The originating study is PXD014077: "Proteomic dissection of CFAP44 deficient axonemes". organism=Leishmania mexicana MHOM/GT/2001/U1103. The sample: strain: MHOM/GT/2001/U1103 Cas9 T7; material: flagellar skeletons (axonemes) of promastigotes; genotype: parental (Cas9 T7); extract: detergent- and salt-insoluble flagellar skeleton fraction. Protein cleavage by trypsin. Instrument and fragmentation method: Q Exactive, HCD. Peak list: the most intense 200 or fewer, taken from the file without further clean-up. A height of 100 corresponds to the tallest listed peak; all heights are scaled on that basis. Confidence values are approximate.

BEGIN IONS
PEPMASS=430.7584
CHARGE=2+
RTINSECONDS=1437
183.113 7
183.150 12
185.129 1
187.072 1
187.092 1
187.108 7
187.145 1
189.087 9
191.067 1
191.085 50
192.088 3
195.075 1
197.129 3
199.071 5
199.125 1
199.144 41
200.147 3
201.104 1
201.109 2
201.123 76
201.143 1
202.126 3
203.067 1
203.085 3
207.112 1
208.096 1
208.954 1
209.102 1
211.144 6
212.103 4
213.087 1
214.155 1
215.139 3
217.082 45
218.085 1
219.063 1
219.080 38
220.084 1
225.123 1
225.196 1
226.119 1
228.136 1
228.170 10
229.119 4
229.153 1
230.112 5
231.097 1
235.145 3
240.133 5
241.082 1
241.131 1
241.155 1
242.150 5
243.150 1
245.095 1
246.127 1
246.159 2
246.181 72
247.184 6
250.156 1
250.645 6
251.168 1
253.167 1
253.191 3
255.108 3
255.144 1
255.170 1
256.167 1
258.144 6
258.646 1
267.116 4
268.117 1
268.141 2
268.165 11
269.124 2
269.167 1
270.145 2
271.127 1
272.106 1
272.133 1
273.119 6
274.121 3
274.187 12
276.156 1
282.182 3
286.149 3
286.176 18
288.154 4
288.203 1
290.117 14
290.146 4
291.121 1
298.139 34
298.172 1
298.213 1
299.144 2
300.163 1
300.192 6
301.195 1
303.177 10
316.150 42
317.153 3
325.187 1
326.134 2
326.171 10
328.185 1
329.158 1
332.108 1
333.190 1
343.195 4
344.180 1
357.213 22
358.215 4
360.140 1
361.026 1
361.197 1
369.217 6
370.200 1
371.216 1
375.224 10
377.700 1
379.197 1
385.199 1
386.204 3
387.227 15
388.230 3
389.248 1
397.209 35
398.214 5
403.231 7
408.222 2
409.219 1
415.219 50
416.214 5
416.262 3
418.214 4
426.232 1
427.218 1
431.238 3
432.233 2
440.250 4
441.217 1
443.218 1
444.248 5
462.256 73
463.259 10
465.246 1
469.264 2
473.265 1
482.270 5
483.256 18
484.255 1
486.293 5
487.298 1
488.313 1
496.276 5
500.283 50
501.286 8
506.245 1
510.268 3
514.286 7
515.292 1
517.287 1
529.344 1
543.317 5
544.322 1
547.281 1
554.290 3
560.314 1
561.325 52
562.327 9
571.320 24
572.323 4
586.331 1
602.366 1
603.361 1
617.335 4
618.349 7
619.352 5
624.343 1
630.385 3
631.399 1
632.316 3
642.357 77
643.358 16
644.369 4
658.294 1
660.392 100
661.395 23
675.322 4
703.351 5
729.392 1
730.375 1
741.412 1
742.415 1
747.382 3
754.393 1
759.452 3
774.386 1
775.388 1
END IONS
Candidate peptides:
1. TVVVSEVK, 0.99
Elemental formula: C38H69N9O13; Monoisotopic mass: 859.5015 Da; Mass error: +0.9 ppm; Protein match: Uncharacterized protein (LMXM_36_6760, E9AUB1); Protein positions: 87-94; Protein's organism: Leishmania mexicana; Precursor neutral mass: 859.502 Da; Stretches of unproven order: T1-V2, V7-K8
Annotated peaks: y2 (246.181); y3 (375.224); y4 (462.256); y5 (561.325); y6 (660.392); b2 (201.123); b3 (300.192); b5 (486.293); y2-H2O (228.170); y2-NH3 (229.153); y3-H2O (357.213); y4-H2O (444.248); y5-H2O (543.317); b2-H2O (183.113); b3-H2O (282.182); VVS-H2O internal (268.165); VVS internal (286.176); VSE-H2O internal (298.139); VVV internal (298.213); VSE internal (316.150); VVSE internal (415.219); b2 M+1 (202.126); y2 M+1 (247.184); VVS-H2O internal M+1 (269.167); VSE-H2O internal M+1 (299.144); b3 M+1 (301.195); VSE internal M+1 (317.153); y3-H2O M+1 (358.215); y4 M+1 (463.259); b5 M+1 (487.298); y5-H2O M+1 (544.322); y5 M+1 (562.327); y6 M+1 (661.395)